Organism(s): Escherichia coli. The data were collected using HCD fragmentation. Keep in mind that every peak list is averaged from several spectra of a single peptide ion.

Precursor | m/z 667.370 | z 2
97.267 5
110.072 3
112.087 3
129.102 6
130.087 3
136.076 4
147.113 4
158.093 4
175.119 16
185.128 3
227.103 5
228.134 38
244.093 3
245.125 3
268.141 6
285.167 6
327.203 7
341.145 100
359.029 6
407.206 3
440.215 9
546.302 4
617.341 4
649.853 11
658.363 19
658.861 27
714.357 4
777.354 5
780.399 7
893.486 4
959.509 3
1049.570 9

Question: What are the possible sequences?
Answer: {"QRGVIYAGNLSR": "near certain, 99%"}

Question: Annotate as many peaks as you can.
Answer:
y_1 175.12
y_5 546.30
y_6 617.34
y_7 780.40
y_8 893.49
y_10 1049.57
b_2 285.17
b_9 959.51
y_1-NH3 158.09
y_2-NH3 245.13
b_2-NH3 268.14
parent-H2O^2 658.36
parent-NH3^2 658.86
imm R-NH3 112.09
imm Y 136.08

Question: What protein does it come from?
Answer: Beta-1,6-galactofuranosyltransferase WbbI (wbbI, P37749), residues 161 to 172.

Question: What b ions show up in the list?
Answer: b2 and b9.

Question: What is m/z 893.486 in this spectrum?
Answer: m/z 893.486 is assigned as y_8, that is, the last 8 residues (IYAGNLSR), charge 1+.

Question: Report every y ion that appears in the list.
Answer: y1, y5, y6, y7, y8 and y10.